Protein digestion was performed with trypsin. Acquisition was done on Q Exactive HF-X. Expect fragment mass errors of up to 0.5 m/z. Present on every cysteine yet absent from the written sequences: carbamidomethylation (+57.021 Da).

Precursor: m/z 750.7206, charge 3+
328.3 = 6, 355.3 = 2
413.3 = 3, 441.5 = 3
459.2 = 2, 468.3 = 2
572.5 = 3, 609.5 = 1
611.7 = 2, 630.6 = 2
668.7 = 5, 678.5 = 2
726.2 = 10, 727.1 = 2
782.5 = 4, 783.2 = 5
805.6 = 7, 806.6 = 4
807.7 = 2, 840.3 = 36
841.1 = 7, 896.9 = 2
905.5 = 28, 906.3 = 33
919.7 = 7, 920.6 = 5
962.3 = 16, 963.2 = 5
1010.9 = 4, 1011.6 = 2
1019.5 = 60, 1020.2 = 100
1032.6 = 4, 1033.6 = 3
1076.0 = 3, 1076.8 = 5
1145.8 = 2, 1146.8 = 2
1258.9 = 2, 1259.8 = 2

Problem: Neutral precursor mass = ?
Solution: That works out to 2249.140 Da: (m/z − 1.00728) × 3.

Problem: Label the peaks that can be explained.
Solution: 328.3 [b3] | 441.5 [b4] | 572.5 [b5] | 611.7 [y10²⁺] | 668.7 [y11²⁺] | 726.2 [y12²⁺] | 840.3 [y14²⁺] | 905.5 [y15²⁺] | 962.3 [y16²⁺] | 1011.6 [b9-H2O] | 1019.5 [y17²⁺]

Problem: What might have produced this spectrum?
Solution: VLDLMDLDNSQDKFVWAIK
Conf.: 0.99

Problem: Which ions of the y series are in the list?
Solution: y10, y11, y12, y14, y15, y16 and y17.

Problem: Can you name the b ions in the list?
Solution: b3, b4 and b5.

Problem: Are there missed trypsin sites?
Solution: The missed-cleavage count is 1, with no cut after K13.

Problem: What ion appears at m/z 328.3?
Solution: Peak at m/z 328.3, assigned b3: the first 3 residues (VLD), charge 1+.